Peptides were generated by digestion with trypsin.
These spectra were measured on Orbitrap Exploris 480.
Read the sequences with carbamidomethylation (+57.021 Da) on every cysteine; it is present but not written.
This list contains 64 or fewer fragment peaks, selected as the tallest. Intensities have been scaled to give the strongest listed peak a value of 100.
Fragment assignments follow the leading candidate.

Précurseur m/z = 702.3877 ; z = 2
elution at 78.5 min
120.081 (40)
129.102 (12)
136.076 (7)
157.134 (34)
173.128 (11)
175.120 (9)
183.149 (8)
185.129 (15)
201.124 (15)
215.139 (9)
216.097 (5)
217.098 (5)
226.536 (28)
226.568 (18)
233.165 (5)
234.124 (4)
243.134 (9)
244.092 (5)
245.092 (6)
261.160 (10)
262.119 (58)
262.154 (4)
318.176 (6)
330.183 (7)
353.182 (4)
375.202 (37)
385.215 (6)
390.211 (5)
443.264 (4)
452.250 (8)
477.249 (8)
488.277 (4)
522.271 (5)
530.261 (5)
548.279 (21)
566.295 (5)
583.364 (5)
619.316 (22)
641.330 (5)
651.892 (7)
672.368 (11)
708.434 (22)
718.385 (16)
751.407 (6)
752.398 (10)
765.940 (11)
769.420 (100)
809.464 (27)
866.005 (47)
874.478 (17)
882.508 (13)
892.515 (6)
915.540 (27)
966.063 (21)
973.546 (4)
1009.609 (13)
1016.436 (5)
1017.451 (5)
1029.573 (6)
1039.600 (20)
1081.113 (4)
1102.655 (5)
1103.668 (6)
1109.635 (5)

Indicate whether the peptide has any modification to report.
No reportable modification.

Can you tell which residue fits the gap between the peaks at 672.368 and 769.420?
The residue matching the gap of 97.052 is proline (P), residue mass 97.053.

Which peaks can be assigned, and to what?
{"318.18": "y3", "488.28": "y5", "672.37": "y7", "769.42": "y8", "385.22": "y8++", "882.51": "y9", "1029.57": "y10", "262.12": "b2", "375.20": "b3", "522.27": "b4", "129.10": "y1-H2O", "751.41": "y8-H2O", "752.40": "y8-NH3", "245.09": "b2-NH3", "234.12": "a2", "353.18": "internal-PPSA", "452.25": "internal-PPSAV", "566.30": "internal-PPSAVN", "120.08": "immonium F"}

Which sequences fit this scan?
FNLFLPPSAVNGK
Conf.: 99%
Likely interfering peptide: IEEWSQQDLVGVVAGTGTGR (3+, m/z 701.35): y1 175.12, b2 243.13, y4 390.21, y6 548.28, y7 619.32, y8 718.39, y10 874.48, y11 973.55, b8 1016.44